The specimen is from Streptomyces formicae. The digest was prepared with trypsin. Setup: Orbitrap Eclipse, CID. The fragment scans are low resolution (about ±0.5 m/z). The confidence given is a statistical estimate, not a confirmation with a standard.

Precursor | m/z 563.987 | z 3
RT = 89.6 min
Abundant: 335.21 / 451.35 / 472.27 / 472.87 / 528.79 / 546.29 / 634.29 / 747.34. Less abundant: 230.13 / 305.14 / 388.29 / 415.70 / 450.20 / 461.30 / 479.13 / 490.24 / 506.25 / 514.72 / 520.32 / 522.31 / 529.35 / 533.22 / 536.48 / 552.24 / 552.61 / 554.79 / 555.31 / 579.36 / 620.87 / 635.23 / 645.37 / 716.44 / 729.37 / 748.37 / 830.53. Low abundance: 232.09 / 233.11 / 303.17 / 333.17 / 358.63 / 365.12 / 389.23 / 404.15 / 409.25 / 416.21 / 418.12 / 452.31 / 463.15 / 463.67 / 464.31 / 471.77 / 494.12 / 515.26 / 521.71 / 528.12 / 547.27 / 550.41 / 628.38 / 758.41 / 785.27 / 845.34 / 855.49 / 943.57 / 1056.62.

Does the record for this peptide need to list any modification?
Yes. On the peptide: a TMTpro tag on the N-terminus.

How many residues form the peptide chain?
The peptide has 14 residues.

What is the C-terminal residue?
Arginine, symbol R.

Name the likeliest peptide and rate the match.
- (+304.21)-GLGLANLLTDDGAR (near certain)

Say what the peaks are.
303.17: y3, 418.12: y4, 472.27: b7(2+), 520.32: b8-H2O(2+) or b8-NH3(2+), 528.79: b8(2+), 533.22: y5, 579.36: b9(2+), 634.29: y6, 635.23: y6+i, 645.37: b4, 716.44: b5, 747.34: y7, 748.37: y7+i, 830.53: b6, 943.57: b7, 1056.62: b8